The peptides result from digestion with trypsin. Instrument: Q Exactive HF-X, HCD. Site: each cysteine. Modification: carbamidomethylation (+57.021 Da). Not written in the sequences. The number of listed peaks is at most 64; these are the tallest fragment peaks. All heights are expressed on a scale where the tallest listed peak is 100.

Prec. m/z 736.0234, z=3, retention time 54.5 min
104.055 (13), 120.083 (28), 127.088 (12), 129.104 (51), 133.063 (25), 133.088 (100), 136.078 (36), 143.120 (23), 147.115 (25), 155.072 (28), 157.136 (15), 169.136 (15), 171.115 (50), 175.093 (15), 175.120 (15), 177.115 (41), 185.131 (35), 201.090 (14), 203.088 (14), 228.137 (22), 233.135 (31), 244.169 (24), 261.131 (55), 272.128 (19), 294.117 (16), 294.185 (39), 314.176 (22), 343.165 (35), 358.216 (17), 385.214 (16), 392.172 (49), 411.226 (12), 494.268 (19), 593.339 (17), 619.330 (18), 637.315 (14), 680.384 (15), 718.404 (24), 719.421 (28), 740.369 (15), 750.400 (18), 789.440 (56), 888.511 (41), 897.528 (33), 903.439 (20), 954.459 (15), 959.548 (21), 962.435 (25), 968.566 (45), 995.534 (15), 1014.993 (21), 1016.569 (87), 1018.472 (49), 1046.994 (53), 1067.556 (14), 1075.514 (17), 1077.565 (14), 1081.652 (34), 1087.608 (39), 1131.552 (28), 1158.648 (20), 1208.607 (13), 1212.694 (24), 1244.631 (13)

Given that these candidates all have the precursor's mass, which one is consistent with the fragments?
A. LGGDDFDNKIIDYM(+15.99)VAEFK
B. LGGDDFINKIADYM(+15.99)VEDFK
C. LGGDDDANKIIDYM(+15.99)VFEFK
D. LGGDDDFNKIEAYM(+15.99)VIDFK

The peptide is LGGDDFDNKIIDYM(+15.99)VAEFK (A).

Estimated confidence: 0.90
Fragment matches: 104.055 (imm M) | 120.083 (imm F) | 129.104 (y1-H2O) | 136.078 (imm Y) | 143.120 (a2) | 147.115 (y1) | 171.115 (b2) | 228.137 (b3) | 294.185 (y2) | 343.165 (b4) | 494.268 (y4) | 593.339 (y5) | 740.369 (y6) | 903.439 (y7) | 962.435 (b9) | 1014.993 (y18-CH4SO^2) | 1018.472 (y8) | 1046.994 (y18^2) | 1067.556 (y9-CH4SO) | 1075.514 (b10) | 1131.552 (y9) | 1244.631 (y10)
Probable second peptide in the scan: IAEAAGAVAVMALER/2 at m/z 736.41, with 175.120 (y1) | 185.131 (b2) | 314.176 (b3) | 385.214 (b4) | 619.330 (y5) | 718.404 (y6) | 789.440 (y7) | 888.511 (y8) | 959.548 (y9) | 1016.569 (y10) | 1087.608 (y11) | 1158.648 (y12)